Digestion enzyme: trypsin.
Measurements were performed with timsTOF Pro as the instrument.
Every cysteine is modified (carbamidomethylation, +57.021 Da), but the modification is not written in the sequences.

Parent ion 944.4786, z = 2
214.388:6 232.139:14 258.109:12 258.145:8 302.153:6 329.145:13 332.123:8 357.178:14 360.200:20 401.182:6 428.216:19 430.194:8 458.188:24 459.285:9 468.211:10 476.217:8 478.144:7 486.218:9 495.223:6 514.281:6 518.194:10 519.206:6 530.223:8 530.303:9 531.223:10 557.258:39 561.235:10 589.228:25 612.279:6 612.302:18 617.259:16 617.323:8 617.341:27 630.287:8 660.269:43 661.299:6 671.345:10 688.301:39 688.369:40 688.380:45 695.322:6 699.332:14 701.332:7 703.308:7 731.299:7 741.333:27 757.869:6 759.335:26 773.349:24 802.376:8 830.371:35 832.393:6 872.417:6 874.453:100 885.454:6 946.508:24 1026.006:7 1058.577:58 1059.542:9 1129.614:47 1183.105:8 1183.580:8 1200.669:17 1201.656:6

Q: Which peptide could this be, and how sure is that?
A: VAADAEMAALAWASAVAGGR [0.99]

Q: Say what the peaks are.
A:
| m/z | ion |
|---|---|
| 874.453 | y9 |
| 1058.577 | y11 |
| 1129.614 | y12 |
| 688.369 | y8 |
| 688.301 | b7 |
| 557.258 | b6 |
| 830.371 | b9 |
| 617.341 | y7 |
| 741.333 | b8-H2O |
| 759.335 | b8 |
| 360.200 | y4 |
| 428.216 | b5 |
| 232.139 | y2 |
| 357.178 | b4 |
| 329.145 | int. AADA |
| 258.109 | int. AAD |
| 671.345 | y8-NH3 |
| 530.303 | y6 |
| 802.376 | a9 |
| 258.145 | int. SAV |
| 757.869 | y16-NH3++ |